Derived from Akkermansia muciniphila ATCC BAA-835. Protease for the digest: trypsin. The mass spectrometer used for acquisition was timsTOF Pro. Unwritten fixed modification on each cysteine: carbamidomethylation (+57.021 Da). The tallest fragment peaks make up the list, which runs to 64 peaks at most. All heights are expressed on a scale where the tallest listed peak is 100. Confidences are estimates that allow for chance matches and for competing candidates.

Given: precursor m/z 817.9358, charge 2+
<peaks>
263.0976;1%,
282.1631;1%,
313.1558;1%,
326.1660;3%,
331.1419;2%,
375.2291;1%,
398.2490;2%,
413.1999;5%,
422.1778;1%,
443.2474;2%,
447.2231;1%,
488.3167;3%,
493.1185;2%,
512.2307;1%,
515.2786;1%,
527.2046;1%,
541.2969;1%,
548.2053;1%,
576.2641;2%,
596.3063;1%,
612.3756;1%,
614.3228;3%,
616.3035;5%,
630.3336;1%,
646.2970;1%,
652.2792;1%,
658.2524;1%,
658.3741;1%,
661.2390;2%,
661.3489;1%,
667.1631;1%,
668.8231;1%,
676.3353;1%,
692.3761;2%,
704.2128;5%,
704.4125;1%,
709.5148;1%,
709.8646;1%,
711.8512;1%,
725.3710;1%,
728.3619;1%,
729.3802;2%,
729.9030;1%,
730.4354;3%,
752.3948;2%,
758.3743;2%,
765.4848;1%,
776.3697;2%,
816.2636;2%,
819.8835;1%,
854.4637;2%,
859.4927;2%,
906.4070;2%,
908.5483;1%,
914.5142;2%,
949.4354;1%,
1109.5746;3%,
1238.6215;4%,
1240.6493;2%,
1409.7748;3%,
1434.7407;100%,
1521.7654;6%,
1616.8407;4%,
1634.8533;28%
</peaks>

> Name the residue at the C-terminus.
Arginine, symbol R.

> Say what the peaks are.
326.1660: internal PVE
375.2291: y3
413.1999: internal SPVE
443.2474: internal ELLS
488.3167: y4
576.2641: internal PVESY
730.4354: y6
752.3948: y13-H2O^2
758.3743: b7-H2O
776.3697: b7
859.4927: y7
1109.5746: y9
1238.6215: y10
1434.7407: y12
1521.7654: y13
1634.8533: p

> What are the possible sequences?
1. LSPVESYEELLSLR [0.99]

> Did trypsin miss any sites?
Count: 0.

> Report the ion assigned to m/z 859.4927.
The ion at m/z 859.4927 is y7, corresponding to the last 7 residues (EELLSLR), charge 1+.

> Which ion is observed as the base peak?
The signal at m/z 1434.7407 is annotated y12: the last 12 residues (PVESYEELLSLR), charge 1+.

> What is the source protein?
Uncharacterized protein (Amuc_0231, B2UMC5), residues 47 to 60.